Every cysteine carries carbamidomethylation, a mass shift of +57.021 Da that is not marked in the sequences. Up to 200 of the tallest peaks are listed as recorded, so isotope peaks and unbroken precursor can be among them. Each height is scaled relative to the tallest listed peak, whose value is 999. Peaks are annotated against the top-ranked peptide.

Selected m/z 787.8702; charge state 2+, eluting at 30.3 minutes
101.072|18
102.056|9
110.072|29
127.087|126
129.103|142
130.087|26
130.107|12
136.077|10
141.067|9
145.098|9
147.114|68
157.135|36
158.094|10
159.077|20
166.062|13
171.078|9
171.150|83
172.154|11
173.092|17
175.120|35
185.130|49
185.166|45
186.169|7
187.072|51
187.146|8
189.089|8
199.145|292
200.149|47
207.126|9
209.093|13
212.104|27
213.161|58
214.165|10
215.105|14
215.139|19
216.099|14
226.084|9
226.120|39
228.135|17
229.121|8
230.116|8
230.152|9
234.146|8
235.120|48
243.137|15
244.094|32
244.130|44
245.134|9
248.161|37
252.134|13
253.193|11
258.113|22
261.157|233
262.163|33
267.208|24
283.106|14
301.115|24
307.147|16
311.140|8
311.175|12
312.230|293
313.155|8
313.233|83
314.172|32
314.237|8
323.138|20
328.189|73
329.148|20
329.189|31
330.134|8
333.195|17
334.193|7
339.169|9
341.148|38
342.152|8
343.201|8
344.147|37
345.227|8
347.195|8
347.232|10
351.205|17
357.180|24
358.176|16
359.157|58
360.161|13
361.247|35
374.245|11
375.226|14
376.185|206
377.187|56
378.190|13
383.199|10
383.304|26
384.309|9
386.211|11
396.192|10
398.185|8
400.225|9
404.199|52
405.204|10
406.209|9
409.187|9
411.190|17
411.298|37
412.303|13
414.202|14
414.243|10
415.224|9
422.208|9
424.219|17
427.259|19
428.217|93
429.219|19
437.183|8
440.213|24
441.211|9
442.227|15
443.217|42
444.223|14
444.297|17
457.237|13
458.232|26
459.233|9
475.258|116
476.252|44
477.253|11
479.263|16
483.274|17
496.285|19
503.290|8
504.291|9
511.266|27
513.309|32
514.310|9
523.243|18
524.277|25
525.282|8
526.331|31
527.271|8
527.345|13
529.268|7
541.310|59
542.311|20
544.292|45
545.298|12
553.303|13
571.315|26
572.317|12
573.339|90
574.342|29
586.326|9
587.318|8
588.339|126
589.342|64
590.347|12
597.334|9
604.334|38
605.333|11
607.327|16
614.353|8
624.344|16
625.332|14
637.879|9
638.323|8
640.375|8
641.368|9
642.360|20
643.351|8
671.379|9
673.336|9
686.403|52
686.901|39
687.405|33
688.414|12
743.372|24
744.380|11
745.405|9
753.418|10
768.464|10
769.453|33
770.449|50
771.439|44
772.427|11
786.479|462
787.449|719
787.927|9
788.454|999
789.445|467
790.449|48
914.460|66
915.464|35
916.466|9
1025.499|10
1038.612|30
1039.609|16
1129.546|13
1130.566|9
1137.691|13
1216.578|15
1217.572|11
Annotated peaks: 147.114: y1 +K, 307.147: y2 +C, 404.199: y3 +P, 914.460: y7, 1129.546: y9 +SQ, 1216.578: y10 +S, 187.072: b2 +GE, 258.113: b3 +A, 359.157: b4 +T, 129.103: y1-18, 130.087: y1-17, 1025.499: y8-17, 341.148: b4-18, 159.077: a2, 230.116: a3, 101.072: immonium Q, 102.056: immonium E, 110.072: immonium H, 136.077: immonium Y, 130.107: y1-18 isotope, 342.152: b4-18 isotope, 360.161: b4 isotope, 405.204: y3 isotope, 915.464: y7 isotope, 916.466: y7 2nd isotope, 1217.572: y10 isotope
Candidate: GEATSSQPLYHPCK
Conf.: 90%
Other possibilities: none
PTMs: only the fixed ones
Molecular formula: C67H103N19O23S
Theoretical neutral mass: 1573.7195 Da
Error: +4.0 ppm
Share of listed intensity explained: 9%
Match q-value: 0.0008
Source protein: RING-type E3 ubiquitin transferase (DOA10, A0A1D8PR66)
Protein positions: 13-26
Protein's organism: Candida albicans
Observed mass: 1573.726 Da
Order not shown by the fragments: G1-E2, S6-Q7, P8-H11

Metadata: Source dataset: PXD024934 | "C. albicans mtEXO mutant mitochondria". Species: Candida albicans. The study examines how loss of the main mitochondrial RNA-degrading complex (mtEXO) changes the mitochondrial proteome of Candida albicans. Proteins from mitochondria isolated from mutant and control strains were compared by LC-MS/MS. Experimental condition: material: isolated mitochondria; extract: FASP trypsin digest. Proteins were cut into peptides with trypsin. For these measurements the instrument was LTQ Orbitrap Elite and fragmentation was done by HCD.